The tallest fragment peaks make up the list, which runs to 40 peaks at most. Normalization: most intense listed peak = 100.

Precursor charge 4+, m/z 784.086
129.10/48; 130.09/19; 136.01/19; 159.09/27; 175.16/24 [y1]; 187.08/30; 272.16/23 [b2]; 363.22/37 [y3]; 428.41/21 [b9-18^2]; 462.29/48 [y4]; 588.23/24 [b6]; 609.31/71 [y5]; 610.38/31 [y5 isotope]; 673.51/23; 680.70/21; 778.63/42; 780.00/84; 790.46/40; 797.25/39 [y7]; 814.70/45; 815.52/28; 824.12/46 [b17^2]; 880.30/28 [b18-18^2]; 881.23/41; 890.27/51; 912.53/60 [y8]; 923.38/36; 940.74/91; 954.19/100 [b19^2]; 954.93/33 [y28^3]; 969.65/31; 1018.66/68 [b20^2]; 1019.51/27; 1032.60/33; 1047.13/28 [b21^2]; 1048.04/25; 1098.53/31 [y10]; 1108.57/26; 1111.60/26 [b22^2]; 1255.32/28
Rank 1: DRMGGAITAASCNHSSSMEEGEDSTFVTSR (90%)
PTMs: none; Molecular formula: C123H197N39O51S3; Theoretical neutral mass: 3132.3183 Da; Intensity explained: 48%; Bond coverage: 12 of 29; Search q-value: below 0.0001; Protein match: Leucine zipper protein 1 (Luzp1, Q8R4U7); Position in protein: 1000-1029; Protein's organism: Mus musculus

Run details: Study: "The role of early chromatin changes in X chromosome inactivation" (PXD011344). Sample: Mus musculus. Enzymatic digestion was performed using trypsin. The mass spectrometer used was Orbitrap Fusion, with HCD as the fragmentation method. Expect fragment mass errors of up to 0.5 m/z.